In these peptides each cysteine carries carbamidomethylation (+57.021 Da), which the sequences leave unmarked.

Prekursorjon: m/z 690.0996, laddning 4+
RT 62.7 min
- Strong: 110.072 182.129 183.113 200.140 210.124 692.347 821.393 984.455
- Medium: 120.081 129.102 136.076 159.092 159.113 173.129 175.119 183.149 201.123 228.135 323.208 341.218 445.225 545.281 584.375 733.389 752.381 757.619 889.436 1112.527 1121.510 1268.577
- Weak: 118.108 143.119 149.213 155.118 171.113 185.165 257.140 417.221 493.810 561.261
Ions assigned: Imm-H at 110.072, Imm-F at 120.081, Imm-Y at 136.076, y1 at 175.119, a2 at 200.140, b2-H2O at 210.124, b2 at 228.135, b3-H2O at 323.208, b3 at 341.218, y3 at 417.221, y4 at 545.281, y8++ at 561.261, y5 at 692.347, b7-H2O at 733.389, y6 at 821.393, y7 at 984.455, y8 at 1121.510, y9 at 1268.577
Best hit: QVLPPSELLDHLFFHYEFQNQR
Certainty: highly likely
Elemental formula: C129H185N33O35
Calculated monoisotopic mass: 2756.3711 Da
Explained intensity: 63%
Bond coverage: 10 of 21
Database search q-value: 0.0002
Protein match: NLR family member X1 (NLRX1, Q86UT6)
Protein positions: 668-689
Precursor neutral mass: 2756.369 Da
Residues whose order the peaks leave open: Q1-V2, P4-F13, N20-Q21

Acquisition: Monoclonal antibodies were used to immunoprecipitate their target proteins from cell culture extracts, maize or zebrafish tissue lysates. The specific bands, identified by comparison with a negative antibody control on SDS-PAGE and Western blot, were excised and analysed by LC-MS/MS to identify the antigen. Sample conditions: material: SDS-PAGE gel band of immunoprecipitate; treatment: immunoprecipitation with monoclonal antibody; extract: antibody pull-down, in-gel digest. Protease used: trypsin. Fragmentation type: HCD.